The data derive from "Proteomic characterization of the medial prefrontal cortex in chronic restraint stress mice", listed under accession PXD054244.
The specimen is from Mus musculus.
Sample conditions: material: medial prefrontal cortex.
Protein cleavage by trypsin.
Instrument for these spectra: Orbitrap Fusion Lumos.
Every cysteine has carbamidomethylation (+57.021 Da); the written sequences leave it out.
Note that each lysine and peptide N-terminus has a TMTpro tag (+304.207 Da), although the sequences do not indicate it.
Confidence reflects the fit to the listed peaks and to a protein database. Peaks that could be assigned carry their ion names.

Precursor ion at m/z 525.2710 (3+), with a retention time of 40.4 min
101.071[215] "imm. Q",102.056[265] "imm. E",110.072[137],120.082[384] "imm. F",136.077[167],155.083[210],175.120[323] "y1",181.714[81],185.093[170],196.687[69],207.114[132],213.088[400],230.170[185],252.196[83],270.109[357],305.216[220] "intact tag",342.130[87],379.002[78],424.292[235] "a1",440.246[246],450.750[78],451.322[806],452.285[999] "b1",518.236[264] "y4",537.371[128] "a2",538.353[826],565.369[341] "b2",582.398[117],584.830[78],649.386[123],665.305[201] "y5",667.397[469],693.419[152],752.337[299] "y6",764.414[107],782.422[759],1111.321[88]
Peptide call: FLQESFNNDR, probability 99%
Mods: only the fixed ones | Molecular formula: C63[13C]7H105N17[15N]2O22 | Calculated monoisotopic mass: 1572.7857 Da | Precursor error: +3.5 ppm | Cleavages seen: 6 of 9 | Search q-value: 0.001 | Neutral mass: 1572.791 Da